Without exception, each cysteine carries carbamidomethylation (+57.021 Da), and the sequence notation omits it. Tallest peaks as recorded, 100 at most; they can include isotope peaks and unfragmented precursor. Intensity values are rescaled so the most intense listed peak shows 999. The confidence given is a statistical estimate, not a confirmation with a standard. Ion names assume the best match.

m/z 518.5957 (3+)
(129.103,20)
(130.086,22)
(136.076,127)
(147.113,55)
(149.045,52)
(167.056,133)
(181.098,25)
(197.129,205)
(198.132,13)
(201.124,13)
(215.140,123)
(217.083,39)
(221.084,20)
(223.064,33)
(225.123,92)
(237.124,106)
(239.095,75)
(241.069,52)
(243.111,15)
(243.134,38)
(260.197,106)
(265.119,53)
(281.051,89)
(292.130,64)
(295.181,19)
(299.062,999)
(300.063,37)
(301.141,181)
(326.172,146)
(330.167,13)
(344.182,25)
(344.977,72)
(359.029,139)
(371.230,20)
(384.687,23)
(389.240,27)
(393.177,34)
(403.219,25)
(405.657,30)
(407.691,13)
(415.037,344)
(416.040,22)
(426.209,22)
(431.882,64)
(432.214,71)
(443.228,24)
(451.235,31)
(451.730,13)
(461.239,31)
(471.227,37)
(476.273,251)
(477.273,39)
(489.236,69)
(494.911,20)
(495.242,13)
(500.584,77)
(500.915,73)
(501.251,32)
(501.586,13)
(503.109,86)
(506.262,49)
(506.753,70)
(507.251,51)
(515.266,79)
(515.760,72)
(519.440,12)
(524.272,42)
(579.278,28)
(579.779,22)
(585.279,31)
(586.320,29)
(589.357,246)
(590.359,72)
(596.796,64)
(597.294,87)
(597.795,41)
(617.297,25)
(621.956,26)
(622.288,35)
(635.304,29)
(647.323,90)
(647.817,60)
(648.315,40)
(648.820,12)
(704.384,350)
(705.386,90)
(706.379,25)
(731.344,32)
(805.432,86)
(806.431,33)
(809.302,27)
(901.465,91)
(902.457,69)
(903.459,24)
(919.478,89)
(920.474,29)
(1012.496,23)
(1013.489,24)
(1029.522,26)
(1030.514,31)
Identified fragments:
129.103,y1-H2O
130.086,y1-NH3
136.076,Y immonium
147.113,y1
201.124,int(LS)
215.140,a2
217.083,int(TD)
225.123,b2-H2O
237.124,int(TY-CO)
243.111,int(QN)
243.134,b2
260.197,y2
265.119,int(TY)
292.130,int(YQ)
295.181,y5++
326.172,b3-H2O
330.167,int(TDL)
344.182,b3
371.230,y3-H2O
389.240,y3
393.177,int(TYQ)
403.219,y7++
451.235,y8-H2O++
451.730,y8-NH3++
476.273,y4
477.273,y4 M+1
489.236,b4-H2O
506.262,int(LTYQ)
515.266,y9-H2O++
515.760,y9-NH3++
524.272,y9++
589.357,y5
590.359,y5 M+1
596.796,y10-H2O++
597.294,y10-NH3++
597.795,y10-NH3++ M+1
617.297,b5-H2O
635.304,b5
647.323,y11-H2O++
704.384,y6
705.386,y6 M+1
731.344,b6-H2O
805.432,y7
806.431,y7 M+1
901.465,y8-H2O
919.478,y8
920.474,y8 M+1
1029.522,y9-H2O
1030.514,y9-NH3
Putative IDs:
  ELTYQNTDLSEIK (prob. 99%)
Elemental formula: C67H108N16O26
Precursor error: +2.1 ppm
Explained intensity: 47%
Organism: Homo sapiens
Order not shown by the fragments: E1-L2

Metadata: The sample derives from Homo sapiens. For digestion, trypsin was used. Frag. method: HCD.